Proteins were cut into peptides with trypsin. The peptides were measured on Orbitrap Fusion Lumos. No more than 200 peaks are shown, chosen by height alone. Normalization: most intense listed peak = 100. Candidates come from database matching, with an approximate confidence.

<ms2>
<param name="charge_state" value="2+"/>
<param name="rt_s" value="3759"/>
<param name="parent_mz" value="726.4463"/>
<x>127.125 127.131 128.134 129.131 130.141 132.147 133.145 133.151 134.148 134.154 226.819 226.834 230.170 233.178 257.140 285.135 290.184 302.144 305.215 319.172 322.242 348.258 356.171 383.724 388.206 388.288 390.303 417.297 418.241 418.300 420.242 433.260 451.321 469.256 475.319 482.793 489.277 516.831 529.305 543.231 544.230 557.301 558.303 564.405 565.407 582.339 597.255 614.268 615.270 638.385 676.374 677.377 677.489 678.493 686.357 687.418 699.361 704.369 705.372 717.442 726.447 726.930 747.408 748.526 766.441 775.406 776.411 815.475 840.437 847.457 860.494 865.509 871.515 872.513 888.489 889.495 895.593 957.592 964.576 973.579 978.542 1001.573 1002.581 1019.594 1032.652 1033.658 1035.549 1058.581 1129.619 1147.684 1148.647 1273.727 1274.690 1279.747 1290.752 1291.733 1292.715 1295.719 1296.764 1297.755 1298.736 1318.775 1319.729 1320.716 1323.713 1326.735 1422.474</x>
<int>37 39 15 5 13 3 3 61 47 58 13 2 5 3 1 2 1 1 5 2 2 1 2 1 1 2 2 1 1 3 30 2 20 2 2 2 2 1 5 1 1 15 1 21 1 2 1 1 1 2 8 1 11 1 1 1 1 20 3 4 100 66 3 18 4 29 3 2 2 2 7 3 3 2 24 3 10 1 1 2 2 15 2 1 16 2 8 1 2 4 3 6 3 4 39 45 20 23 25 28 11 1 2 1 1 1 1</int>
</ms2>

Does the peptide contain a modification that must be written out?
Yes, the following: a TMTpro tag on the N-terminus and a TMTpro tag on K7.

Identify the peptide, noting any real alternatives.
- [+304.2071]-DHFAILK[+304.2071] | confident

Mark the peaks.
726.45 = precursor^2+, 133.15 = reporter ion, 134.15 = reporter ion, 134.15 = reporter ion, 127.13 = reporter ion, 127.13 = reporter ion, 420.24 = b1, 775.41 = b4, 888.49 = b5, 564.41 = y2, 451.32 = y1, 704.37 = b3, 748.53 = y4, 1032.65 = y6, 557.30 = b2, 1001.57 = b6, 128.13 = reporter ion, 130.14 = reporter ion, 677.49 = y3, 895.59 = y5, 676.37 = a3, 860.49 = a5, 305.22 = cleaved tag, 529.31 = a2, 129.13 = reporter ion, 717.44 = precursor-H2O^2+, 133.15 = reporter ion, 889.50 = b5 iso1, 132.15 = reporter ion, 705.37 = b3 iso1, 776.41 = b4 iso1, 747.41 = a4, 1033.66 = y6 iso1, 469.26 = int(HFAI), 973.58 = a6, 1002.58 = b6 iso1, 285.14 = int(HF), 356.17 = int(HFA), 388.21 = b4^2+, 516.83 = y6^2+, 558.30 = b2 iso1, 678.49 = y3 iso1, 565.41 = y2 iso1, 686.36 = b3-H2O, 257.14 = int(HF-CO), 677.38 = a3 iso1
Probable co-eluting peptide: [+304.2071]-LGYQVVAVSGR [z=2] - 319.17 = y3, 418.24 = y4, 475.32 = b2, 489.28 = y5, 638.39 = b3, 687.42 = y7, 766.44 = b4, 815.48 = y8, 865.51 = b5, 964.58 = b6, 978.54 = y9